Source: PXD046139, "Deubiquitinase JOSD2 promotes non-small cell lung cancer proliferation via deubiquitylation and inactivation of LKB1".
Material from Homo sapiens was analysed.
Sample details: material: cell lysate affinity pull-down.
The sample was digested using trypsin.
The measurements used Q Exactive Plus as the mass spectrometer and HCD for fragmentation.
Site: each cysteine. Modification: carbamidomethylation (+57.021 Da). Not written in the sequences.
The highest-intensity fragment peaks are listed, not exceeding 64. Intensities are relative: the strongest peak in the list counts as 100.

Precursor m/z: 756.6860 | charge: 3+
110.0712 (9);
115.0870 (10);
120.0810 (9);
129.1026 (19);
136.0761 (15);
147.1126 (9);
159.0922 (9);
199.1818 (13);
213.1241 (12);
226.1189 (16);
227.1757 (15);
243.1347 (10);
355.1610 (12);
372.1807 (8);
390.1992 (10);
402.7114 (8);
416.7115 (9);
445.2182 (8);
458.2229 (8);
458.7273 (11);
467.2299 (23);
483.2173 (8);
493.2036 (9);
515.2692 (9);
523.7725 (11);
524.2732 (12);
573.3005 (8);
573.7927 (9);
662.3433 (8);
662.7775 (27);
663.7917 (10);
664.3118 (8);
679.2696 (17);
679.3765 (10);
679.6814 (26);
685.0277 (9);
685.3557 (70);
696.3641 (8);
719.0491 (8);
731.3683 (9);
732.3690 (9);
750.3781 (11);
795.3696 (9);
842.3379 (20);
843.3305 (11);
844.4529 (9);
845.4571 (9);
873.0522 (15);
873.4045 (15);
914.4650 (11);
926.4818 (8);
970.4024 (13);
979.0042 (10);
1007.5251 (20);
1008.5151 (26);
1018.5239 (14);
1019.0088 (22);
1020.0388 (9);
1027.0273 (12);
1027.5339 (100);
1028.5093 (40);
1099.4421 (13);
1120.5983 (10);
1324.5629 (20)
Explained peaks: y1+ at 147.11, y4+ at 493.20, y6+ at 679.27, y7+ at 842.34, y8+ at 970.40, y9+ at 1099.44, y11+ at 1324.56, y11++ at 662.78, b2+ at 227.18, y1-H2O+ at 129.10, b9-H2O+ at 926.48, a2+ at 199.18, Y immonium at 136.08
Candidates: {"LLLEETSSAPQEQYGECGEK": "fairly high"}
Chemical formula: C95H150N24O38S
Theoretical neutral mass: 2267.0264 Da
Mass error: +4.3 ppm
Matched intensity: 21%
From protein: Histone acetyltransferase KAT6A (KAT6A, Q92794)
Location: 886-905
Taxon: Homo sapiens